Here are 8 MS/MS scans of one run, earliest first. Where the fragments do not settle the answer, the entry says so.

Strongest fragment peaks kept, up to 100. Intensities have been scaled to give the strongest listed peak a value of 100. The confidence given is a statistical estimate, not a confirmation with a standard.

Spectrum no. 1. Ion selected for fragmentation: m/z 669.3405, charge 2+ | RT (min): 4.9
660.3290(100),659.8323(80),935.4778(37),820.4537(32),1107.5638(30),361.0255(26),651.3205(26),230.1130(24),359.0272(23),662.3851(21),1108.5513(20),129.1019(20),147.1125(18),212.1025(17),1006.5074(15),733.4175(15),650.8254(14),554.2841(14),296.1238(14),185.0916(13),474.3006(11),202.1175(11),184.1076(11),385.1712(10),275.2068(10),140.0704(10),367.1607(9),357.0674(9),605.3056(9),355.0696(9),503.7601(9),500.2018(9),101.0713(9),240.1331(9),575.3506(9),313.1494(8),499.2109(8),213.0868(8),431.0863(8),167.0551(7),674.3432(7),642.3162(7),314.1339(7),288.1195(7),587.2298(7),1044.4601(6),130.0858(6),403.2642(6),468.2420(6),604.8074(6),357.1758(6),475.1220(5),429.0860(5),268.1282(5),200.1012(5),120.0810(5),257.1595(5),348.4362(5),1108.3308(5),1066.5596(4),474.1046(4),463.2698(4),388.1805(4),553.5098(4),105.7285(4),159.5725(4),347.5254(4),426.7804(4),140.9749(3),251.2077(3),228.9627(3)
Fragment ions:
m/z 147.1125: y1
m/z 275.2068: y2
m/z 403.2642: y3
m/z 474.3006: y4
m/z 575.3506: y5
m/z 662.3851: y6
m/z 733.4175: y7
m/z 820.4537: y8
m/z 935.4778: y9
m/z 468.2420: y9^2
m/z 1006.5074: y10
m/z 503.7601: y10^2
m/z 1107.5638: y11
m/z 554.2841: y11^2
m/z 604.8074: y12^2
m/z 230.1130: b2
m/z 129.1019: y1-H2O
m/z 130.0858: y1-NH3
m/z 212.1025: b2-H2O
m/z 213.0868: b2-NH3
m/z 313.1494: b3-H2O
m/z 314.1339: b3-NH3
m/z 385.1712: b4-NH3
m/z 499.2109: b5-H2O
m/z 500.2018: b5-NH3
m/z 587.2298: b6-NH3
m/z 1044.4601: b11-H2O
m/z 101.0713: a1
m/z 202.1175: a2
m/z 659.8323: p-H2O^2
m/z 660.3290: p-NH3^2
m/z 200.1012: internal AQ
m/z 257.1595: internal QK
m/z 288.1195: internal TAD
m/z 388.1805: internal STAQ
m/z 605.3056: y12^2 iso1
Plausible peptides: {"QTTADSASTAQKK isolated at M+1": "99%"}
Formula: C53H93N17O23
Bond coverage: 12 of 12

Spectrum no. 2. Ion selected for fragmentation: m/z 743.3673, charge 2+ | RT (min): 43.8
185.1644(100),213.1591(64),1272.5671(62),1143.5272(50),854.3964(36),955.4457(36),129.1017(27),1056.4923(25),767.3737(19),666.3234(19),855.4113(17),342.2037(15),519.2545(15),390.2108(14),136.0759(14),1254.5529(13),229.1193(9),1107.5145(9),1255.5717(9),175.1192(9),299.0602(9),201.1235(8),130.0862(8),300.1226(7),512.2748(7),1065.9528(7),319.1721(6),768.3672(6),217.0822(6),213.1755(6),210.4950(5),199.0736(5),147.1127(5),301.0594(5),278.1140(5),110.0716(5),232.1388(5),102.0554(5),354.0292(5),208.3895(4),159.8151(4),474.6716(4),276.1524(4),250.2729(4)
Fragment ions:
m/z 175.1192: y1
m/z 232.1388: y2
m/z 319.1721: y3
m/z 390.2108: y4
m/z 519.2545: y5
m/z 666.3234: y6
m/z 767.3737: y7
m/z 854.3964: y8
m/z 955.4457: y9
m/z 1056.4923: y10
m/z 1143.5272: y11
m/z 1272.5671: y12
m/z 213.1591: b2
m/z 342.2037: b3
m/z 1254.5529: y12-H2O
m/z 512.2748: b5-H2O
m/z 185.1644: a2
m/z 201.1235: internal VE-CO
m/z 217.0822: internal ES
m/z 229.1193: internal VE
m/z 102.0554: imm(E)
Plausible peptides: {"IVESTTSTFEASGR isolated at M+1": "99%"}
Formula: C62H101N17O25
Bond coverage: 12 of 13

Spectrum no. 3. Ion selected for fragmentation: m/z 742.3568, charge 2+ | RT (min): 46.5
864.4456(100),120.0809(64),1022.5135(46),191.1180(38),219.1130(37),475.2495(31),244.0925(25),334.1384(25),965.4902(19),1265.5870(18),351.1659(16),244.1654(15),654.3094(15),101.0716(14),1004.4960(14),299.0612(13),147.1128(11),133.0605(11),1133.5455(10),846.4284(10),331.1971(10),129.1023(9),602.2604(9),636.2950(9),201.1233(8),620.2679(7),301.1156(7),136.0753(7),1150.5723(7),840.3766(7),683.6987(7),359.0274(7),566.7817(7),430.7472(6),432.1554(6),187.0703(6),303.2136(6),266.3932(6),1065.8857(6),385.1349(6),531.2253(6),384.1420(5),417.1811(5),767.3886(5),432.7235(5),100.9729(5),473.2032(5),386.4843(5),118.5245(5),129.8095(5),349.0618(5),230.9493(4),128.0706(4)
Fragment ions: nothing assigned
Plausible peptides: no confident match

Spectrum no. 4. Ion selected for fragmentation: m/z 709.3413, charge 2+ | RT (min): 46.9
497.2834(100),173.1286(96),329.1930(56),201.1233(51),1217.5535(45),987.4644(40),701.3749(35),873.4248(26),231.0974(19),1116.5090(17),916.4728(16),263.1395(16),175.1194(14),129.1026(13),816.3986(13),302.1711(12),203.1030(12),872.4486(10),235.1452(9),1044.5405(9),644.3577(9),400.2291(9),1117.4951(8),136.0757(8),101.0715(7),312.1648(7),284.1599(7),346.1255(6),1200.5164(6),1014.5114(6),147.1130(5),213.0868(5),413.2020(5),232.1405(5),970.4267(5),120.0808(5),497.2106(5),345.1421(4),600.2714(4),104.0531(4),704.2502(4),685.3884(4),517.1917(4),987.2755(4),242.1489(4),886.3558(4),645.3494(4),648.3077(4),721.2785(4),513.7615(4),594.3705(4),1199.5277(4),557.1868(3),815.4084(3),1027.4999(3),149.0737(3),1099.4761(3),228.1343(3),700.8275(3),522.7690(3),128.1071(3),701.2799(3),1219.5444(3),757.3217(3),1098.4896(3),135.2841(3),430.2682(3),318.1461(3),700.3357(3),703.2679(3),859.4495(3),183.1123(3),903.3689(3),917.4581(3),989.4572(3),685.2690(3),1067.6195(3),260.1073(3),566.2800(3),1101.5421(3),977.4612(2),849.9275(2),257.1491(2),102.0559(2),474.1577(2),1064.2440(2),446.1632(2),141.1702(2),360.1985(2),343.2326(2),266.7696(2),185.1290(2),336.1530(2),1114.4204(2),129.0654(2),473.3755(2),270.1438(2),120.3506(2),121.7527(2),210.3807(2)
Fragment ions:
m/z 175.1194: y1
m/z 232.1405: y2
m/z 329.1930: y3
m/z 400.2291: y4
m/z 497.2834: y5
m/z 644.3577: y6
m/z 701.3749: y7
m/z 816.3986: y8
m/z 873.4248: y9
m/z 987.4644: y10
m/z 1116.5090: y11
m/z 1217.5535: y12
m/z 201.1233: b2
m/z 302.1711: b3
m/z 312.1648: y3-NH3
m/z 1098.4896: y11-H2O
m/z 1099.4761: y11-NH3
m/z 600.2714: y12-H2O^2
m/z 183.1123: b2-H2O
m/z 284.1599: b3-H2O
m/z 413.2020: b4-H2O
m/z 173.1286: a2
m/z 700.3357: p-H2O^2
m/z 700.8275: p-NH3^2
m/z 203.1030: internal TE-CO
m/z 213.0868: internal TE-H2O
m/z 231.0974: internal TE
m/z 345.1421: internal TEN
m/z 102.0559: imm(E)
m/z 120.0808: imm(F)
Plausible peptides: {"TVTENGN(deam)GFPAPGR": "99%"}
Formula: C60H92N18O22
Precursor error: +3.3 ppm
Bond coverage: 12 of 13

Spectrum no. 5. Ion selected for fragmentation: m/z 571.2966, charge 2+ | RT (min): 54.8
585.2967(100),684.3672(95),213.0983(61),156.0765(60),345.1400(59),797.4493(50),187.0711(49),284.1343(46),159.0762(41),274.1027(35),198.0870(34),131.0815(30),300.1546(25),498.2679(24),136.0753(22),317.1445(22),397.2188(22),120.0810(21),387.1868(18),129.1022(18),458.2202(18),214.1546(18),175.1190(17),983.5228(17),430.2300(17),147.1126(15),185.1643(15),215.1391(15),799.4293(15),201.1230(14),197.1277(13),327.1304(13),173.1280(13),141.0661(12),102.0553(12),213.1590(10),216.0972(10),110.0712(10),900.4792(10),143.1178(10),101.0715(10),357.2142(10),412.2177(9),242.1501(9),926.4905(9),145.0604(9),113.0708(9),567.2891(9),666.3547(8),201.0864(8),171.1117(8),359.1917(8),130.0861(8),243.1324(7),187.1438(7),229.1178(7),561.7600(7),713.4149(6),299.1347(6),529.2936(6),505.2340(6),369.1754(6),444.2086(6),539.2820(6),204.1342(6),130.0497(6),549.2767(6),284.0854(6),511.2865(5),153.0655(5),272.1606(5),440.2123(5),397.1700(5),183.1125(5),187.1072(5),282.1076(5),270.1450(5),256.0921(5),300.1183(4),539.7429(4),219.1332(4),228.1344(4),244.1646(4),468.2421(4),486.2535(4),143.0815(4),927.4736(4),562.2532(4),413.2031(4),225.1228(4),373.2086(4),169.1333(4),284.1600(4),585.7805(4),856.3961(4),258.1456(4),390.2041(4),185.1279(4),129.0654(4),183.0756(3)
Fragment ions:
m/z 156.0765: y1
m/z 213.0983: y2
m/z 284.1343: y3
m/z 397.2188: y4
m/z 498.2679: y5
m/z 585.2967: y6
m/z 684.3672: y7
m/z 797.4493: y8
m/z 926.4905: y9
m/z 983.5228: y10
m/z 159.0762: b2
m/z 216.0972: b3
m/z 345.1400: b4
m/z 458.2202: b5
m/z 567.2891: y6-H2O
m/z 666.3547: y7-H2O
m/z 141.0661: b2-H2O
m/z 198.0870: b3-H2O
m/z 327.1304: b4-H2O
m/z 440.2123: b5-H2O
m/z 539.2820: b6-H2O
m/z 131.0815: a2
m/z 317.1445: a4
m/z 430.2300: a5
m/z 101.0715: internal AG-CO
m/z 129.0654: internal AG
m/z 145.0604: internal SG
m/z 185.1279: internal LA
m/z 185.1643: internal IV-CO
m/z 187.0711: internal GE
m/z 187.1072: internal VS
m/z 187.1438: internal TL-CO
m/z 197.1277: internal TL-H2O
m/z 213.1590: internal IV
m/z 215.1391: internal TL
m/z 225.1228: internal EI-H2O
m/z 242.1501: internal LAG
m/z 243.1324: internal EI
m/z 256.0921: internal SGE-H2O
m/z 274.1027: internal SGE
m/z 300.1546: internal GEI
m/z 373.2086: internal STLA
m/z 387.1868: internal SGEI
m/z 102.0553: imm(E)
m/z 110.0712: imm(H)
Plausible peptides: {"ASGEIVSTLAGH": "99%"}
Formula: C48H80N14O18
Precursor error: +1.0 ppm
Bond coverage: 10 of 11
Termini: one end was not made by the enzyme

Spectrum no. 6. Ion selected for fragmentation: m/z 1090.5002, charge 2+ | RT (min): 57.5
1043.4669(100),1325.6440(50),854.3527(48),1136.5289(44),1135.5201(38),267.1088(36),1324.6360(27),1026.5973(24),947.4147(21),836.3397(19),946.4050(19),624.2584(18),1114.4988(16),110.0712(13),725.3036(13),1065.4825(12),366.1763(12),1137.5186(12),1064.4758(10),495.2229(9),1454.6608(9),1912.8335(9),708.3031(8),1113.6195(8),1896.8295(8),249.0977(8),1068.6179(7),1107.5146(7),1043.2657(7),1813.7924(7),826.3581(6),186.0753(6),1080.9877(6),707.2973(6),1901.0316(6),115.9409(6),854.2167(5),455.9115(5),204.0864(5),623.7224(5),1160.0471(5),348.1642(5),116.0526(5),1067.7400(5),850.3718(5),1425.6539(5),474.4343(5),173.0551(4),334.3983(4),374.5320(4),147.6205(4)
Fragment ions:
m/z 946.4050: y8
m/z 1043.4669: y9
m/z 1114.4988: y10
m/z 1324.6360: y12
m/z 267.1088: b2
m/z 366.1763: b3
m/z 495.2229: b4
m/z 624.2584: b5
m/z 725.3036: b6
m/z 854.3527: b7
m/z 1064.4758: b9
m/z 1135.5201: b10
m/z 249.0977: b2-H2O
m/z 348.1642: b3-H2O
m/z 707.2973: b6-H2O
m/z 836.3397: b7-H2O
m/z 826.3581: a7
m/z 1080.9877: p-NH3^2
m/z 110.0712: imm(H)
m/z 708.3031: b6-H2O iso1
m/z 947.4147: y8 iso1
m/z 1065.4825: b9 iso1
m/z 1136.5289: b10 iso1
m/z 1325.6440: y12 iso1
Plausible peptides: {"HEVEETEPIAPPPMSEEEK isolated at M+2": "99%"}
Formula: C93H144N22O36S
Bond coverage: 9 of 18

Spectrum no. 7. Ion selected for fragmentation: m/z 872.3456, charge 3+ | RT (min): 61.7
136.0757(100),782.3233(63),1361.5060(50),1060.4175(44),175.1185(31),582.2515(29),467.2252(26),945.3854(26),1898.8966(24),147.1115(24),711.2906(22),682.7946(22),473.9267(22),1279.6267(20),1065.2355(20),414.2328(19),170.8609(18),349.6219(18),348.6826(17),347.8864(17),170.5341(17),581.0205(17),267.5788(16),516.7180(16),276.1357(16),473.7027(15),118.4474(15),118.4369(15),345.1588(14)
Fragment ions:
m/z 175.1185: y1
m/z 467.2252: y3
m/z 582.2515: y4
m/z 711.2906: y5
m/z 782.3233: y6
m/z 945.3854: y7
m/z 1060.4175: y8
m/z 1361.5060: y11
m/z 276.1357: b2
m/z 136.0757: imm(Y)
Plausible peptides: {"FQNSGQNGAEGYGDEDYAEDYER isolated at M+1": "70%", "FQNSGQN(deam)GAEGYGDEDYAEDYER": "15%", "other": "15%"}
Either deamidation, or the instrument picked a heavier isotope.

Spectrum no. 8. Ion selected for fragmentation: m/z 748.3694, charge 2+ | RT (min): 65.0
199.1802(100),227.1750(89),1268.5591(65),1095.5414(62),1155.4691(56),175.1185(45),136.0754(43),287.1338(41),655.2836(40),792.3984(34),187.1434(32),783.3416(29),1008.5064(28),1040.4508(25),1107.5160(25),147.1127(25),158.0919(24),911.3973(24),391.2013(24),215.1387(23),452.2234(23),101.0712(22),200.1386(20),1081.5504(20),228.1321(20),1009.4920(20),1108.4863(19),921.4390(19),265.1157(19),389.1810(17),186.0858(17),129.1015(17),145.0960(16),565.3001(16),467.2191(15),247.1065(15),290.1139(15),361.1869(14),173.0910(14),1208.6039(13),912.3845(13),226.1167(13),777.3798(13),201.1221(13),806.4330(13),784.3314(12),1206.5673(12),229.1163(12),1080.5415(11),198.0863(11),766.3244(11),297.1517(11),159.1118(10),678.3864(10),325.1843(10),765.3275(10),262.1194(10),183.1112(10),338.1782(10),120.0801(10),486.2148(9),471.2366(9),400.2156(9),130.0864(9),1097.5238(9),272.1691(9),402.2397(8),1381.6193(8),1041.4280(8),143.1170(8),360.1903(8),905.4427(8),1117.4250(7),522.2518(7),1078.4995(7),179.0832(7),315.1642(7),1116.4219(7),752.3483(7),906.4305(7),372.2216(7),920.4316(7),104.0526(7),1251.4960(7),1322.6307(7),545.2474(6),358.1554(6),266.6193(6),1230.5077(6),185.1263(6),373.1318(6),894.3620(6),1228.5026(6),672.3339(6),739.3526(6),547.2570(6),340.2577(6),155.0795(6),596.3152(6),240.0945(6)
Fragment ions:
m/z 175.1185: y1
m/z 467.2191: y3
m/z 655.2836: y5
m/z 783.3416: y6
m/z 911.3973: y7
m/z 1040.4508: y8
m/z 1155.4691: y9
m/z 1268.5591: y10
m/z 1381.6193: y11
m/z 227.1750: b2
m/z 340.2577: b3
m/z 158.0919: y1-NH3
m/z 287.1338: y2-NH3
m/z 765.3275: y6-H2O
m/z 766.3244: y6-NH3
m/z 894.3620: y7-NH3
m/z 199.1802: a2
m/z 739.3526: p-NH3^2
m/z 373.1318: internal DEQ
m/z 486.2148: internal LDEQ
m/z 101.0712: imm(Q)
m/z 104.0526: imm(M)
m/z 136.0754: imm(Y)
Plausible peptides: {"ILLDEQQGMYER isolated at M+1": "99%"}
Formula: C64H103N17O22S
Bond coverage: 9 of 11

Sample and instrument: Taxon: Marchantia polymorpha. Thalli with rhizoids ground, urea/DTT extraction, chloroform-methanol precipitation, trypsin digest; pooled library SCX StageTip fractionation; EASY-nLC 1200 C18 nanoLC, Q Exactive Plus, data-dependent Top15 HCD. Recorded for this sample: run type: fraction series; material: thallus with rhizoids; pooled conditions: Tak-1, Tak-2, Mpfer-1, Mpmri-1; extract: strong cation exchange fractionation; fraction: SCX fraction 5. The digesting enzyme was trypsin. Instrument used: Q Exactive Plus. Fragmentation used: HCD.